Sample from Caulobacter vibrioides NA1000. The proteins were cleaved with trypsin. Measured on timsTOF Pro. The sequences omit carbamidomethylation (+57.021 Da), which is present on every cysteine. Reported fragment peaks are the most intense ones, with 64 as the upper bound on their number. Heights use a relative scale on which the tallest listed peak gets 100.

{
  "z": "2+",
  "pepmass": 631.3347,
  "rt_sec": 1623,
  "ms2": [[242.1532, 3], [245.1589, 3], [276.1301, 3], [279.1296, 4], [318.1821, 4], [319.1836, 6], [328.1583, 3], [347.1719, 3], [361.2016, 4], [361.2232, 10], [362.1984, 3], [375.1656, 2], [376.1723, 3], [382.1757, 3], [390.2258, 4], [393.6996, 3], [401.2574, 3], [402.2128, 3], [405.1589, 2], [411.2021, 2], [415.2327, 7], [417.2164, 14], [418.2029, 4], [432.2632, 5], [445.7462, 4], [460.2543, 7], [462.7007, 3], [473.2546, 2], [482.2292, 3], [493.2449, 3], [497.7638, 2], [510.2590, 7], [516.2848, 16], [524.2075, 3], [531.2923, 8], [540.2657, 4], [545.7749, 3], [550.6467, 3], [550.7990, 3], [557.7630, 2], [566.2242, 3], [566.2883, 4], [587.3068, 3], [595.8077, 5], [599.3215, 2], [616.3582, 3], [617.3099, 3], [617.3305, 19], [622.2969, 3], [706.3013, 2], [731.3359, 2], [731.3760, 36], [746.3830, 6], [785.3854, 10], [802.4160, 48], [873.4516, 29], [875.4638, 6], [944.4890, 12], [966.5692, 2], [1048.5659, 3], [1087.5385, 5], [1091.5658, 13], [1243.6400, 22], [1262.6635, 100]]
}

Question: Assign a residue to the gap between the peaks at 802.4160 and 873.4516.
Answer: The observed gap, 71.0356, agrees with the residue mass of alanine (A), 71.0371.

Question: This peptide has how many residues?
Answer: It has 13 residues.

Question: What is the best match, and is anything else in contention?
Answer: {"LGFAAANTVGNAR": "confident"}

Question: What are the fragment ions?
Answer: 318.1821 b3 | 328.1583 AAAN internal | 347.1719 GFAA internal | 417.2164 y4 | 460.2543 b5 | 516.2848 y5 | 531.2923 b6 | 566.2883 y12-NH3^2 | 599.3215 y6-H2O | 617.3305 y6 | 731.3760 y7 | 746.3830 b8 | 785.3854 y8-NH3 | 802.4160 y8 | 873.4516 y9 | 944.4890 y10 | 1087.5385 b12 | 1091.5658 y11

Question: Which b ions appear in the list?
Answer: b3, b5, b6, b8 and b12.